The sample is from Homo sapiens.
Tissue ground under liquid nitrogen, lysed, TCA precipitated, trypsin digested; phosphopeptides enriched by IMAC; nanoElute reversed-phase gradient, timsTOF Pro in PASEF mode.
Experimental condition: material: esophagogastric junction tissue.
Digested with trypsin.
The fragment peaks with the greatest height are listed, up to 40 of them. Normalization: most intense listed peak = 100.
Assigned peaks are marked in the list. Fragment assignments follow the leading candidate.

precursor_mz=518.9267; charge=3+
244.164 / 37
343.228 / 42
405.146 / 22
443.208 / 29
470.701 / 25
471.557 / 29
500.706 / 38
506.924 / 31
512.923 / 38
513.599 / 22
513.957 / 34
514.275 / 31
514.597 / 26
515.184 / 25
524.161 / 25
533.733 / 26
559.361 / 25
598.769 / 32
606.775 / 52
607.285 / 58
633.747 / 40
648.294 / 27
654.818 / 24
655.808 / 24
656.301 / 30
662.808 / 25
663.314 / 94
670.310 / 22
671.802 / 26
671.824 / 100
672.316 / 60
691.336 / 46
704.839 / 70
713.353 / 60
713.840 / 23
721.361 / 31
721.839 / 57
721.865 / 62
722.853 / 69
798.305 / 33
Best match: no reliable match